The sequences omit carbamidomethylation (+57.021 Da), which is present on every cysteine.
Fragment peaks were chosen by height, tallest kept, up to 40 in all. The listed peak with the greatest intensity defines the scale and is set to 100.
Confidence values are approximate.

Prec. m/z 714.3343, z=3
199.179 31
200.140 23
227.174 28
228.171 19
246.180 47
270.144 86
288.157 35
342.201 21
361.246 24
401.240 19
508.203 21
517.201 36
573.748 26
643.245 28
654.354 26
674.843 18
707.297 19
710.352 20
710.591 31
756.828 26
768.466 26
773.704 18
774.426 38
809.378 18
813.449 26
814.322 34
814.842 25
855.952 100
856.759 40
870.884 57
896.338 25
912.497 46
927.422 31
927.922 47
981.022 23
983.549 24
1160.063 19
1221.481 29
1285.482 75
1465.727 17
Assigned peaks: 1285.482: y10, 643.245: y10^2, 707.297: y11^2 +K, 756.828: y12^2 +V, 870.884: y14^2 +LD, 927.422: y15^2 +L, 288.157: b3 +SSI, 401.240: b4 +L, 1221.481: y10-64, 270.144: b3-18, 342.201: internal-LLD, 927.922: y15^2+i
Proposed peptide: SSILLDVKPW[Dioxidation]DDETDM[Oxidation]TK
Assignment confidence: 35%

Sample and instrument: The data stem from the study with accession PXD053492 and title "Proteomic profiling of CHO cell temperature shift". Material from Cricetulus griseus was analysed. Sample conditions: strain: CHO-K1 (monoclonal antibody producing); material: cells; medium: SFM-II; treatment: temperature shift to 31 °C. Proteolytic enzyme: trypsin. MS2 spectra: HCD, acquired on Orbitrap Eclipse.